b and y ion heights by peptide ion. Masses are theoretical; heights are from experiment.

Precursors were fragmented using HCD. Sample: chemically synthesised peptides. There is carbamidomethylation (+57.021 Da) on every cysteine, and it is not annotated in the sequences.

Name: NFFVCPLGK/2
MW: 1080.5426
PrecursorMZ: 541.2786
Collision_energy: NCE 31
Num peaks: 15
147.113 3 y1
204.134 16 y2
262.119 29 b2
287.655 1 y5²⁺
317.218 3 y3
337.189 1 y6²⁺
409.187 25 b3
410.723 3 y7²⁺
414.271 72 y4
484.257 1 y8²⁺
508.255 1 b4
574.302 51 y5
673.370 57 y6
820.439 100 y7
967.507 3 y8

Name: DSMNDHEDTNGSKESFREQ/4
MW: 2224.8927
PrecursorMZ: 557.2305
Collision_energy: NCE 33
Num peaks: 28
147.076 62 y1
203.066 49 b2
276.119 1 y2
333.664 1 y5²⁺
432.220 10 y3
448.150 2 b4
462.233 19 y7²⁺
505.749 8 y8²⁺
534.259 27 y9²⁺
555.248 42 y14³⁺
579.289 15 y4
591.281 19 y10²⁺
593.591 27 y15³⁺
631.605 100 y16³⁺
641.805 23 y11²⁺
666.321 61 y5
675.285 99 y17³⁺
699.318 25 y12²⁺
704.296 27 y18³⁺
763.840 26 y13²⁺
795.363 55 y6
832.369 16 y14²⁺
889.882 8 y15²⁺
923.458 9 y7
946.904 8 y16²⁺
1010.490 3 y8
1067.512 3 y9
1282.602 1 y11

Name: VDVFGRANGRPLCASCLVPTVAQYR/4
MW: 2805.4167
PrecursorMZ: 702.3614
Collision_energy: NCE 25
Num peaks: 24
175.119 1 y1
215.103 2 b2
417.727 65 y7²⁺
466.241 2 y3
467.261 3 y8²⁺
505.261 4 b14³⁺
534.272 5 b15³⁺
537.278 8 y4
587.615 2 b16³⁺
636.346 8 y5
658.333 2 b18³⁺
682.853 1 y12²⁺
690.684 1 b19³⁺
721.870 1 b13²⁺
737.394 5 y6
757.388 4 b14²⁺
757.389 4 b21³⁺
800.904 6 b15²⁺
834.447 100 y7
880.920 35 b16²⁺
933.515 2 y8
937.462 69 b17²⁺
974.498 1 y17²⁺
986.996 46 b18²⁺

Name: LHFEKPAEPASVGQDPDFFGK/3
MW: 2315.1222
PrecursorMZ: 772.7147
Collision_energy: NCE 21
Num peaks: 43
147.113 3 y1
204.134 18 y2
251.150 95 b2
351.203 16 y3
398.219 15 b3
412.227 2 b7²⁺
476.748 22 b8²⁺
498.271 10 y4
505.733 6 y9²⁺
525.274 12 b9²⁺
527.261 9 b4
555.267 13 y10²⁺
560.793 64 b10²⁺
598.783 10 y11²⁺
604.309 62 b11²⁺
634.301 2 y12²⁺
653.843 98 b12²⁺
655.356 6 b5
682.354 40 b13²⁺
682.828 98 y13²⁺
710.351 74 y6
746.383 32 b14²⁺
747.349 10 y14²⁺
803.897 70 b15²⁺
823.446 5 b7
825.378 29 y7
831.394 9 y16²⁺
895.441 6 y17²⁺
909.936 11 b17²⁺
952.489 44 b8
959.963 13 y18²⁺
983.471 12 b18²⁺
1010.458 100 y9
1033.497 98 y19²⁺
1057.005 16 b19²⁺
1085.516 2 b20²⁺
1109.526 18 y10
1120.579 10 b10
1196.558 22 y11
1207.611 6 b11
1267.595 5 y12
1306.679 4 b12
1364.648 11 y13

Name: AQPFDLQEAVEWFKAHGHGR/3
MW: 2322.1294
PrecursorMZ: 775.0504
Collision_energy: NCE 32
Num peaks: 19
175.119 17 y1
200.103 57 b2
369.199 12 y3
426.221 20 y4
548.283 10 y9²⁺
563.280 31 y5
634.317 32 y6
697.857 23 y12²⁺
762.412 28 y7
826.408 25 y14²⁺
882.950 21 y15²⁺
909.480 20 y8
940.464 43 y16²⁺
1013.998 29 y17²⁺
1062.524 100 y18²⁺
1095.559 20 y9
1224.602 30 y10
1323.671 15 y11
1394.708 14 y12

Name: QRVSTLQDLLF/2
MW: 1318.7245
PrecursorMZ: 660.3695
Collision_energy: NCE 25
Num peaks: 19
166.086 19 y1
279.170 33 y2
285.167 2 b2
343.203 1 b6²⁺
384.235 3 b3
392.254 1 y3
407.233 4 b7²⁺
464.746 100 b8²⁺
471.267 4 b4
507.281 37 y4
521.288 81 b9²⁺
572.315 3 b5
577.830 21 b10²⁺
635.340 2 y5
685.399 12 b6
813.458 14 b7
928.485 61 b8
1041.569 85 b9
1154.653 10 b10

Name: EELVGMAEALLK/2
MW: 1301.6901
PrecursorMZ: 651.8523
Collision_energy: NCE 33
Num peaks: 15
147.113 25 y1
259.092 68 b2
260.197 12 y2
372.177 37 b3
373.281 7 y3
444.318 8 y4
466.268 2 y9²⁺
471.245 3 b4
573.361 7 y5
587.331 6 y11²⁺
644.398 19 y6
775.438 15 y7
832.460 100 y8
931.528 31 y9
1044.612 12 y10

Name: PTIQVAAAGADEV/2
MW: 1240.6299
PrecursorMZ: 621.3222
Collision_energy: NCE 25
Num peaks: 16
118.086 26 y1
247.129 24 y2
362.156 21 y3
440.250 45 b4
490.214 22 y5
539.319 62 b5
561.251 36 y6
610.356 60 b6
632.289 25 y7
681.393 100 b7
703.326 15 y8
752.430 73 b8
809.452 40 b9
880.489 39 b10
995.516 65 b11
1124.558 19 b12

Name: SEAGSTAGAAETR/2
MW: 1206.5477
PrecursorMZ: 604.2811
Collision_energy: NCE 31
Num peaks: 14
175.119 3 y1
217.082 48 b2
276.167 9 y2
288.119 14 b3
345.140 8 b4
405.209 5 y3
476.246 15 y4
547.283 8 y5
604.305 100 y6
675.342 33 y7
776.390 33 y8
863.422 17 y9
920.443 32 y10
991.480 34 y11

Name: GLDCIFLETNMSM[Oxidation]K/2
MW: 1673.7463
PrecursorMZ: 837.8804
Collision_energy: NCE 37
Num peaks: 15
147.113 30 y1
171.113 100 b2
286.140 79 b3
294.148 42 y2
381.180 82 y3
446.170 49 b4
512.221 39 y4
559.254 14 b5
626.264 29 y5
706.323 5 b6
727.311 50 y6
856.354 48 y7
969.438 38 y8
1116.506 53 y9
1229.590 9 y10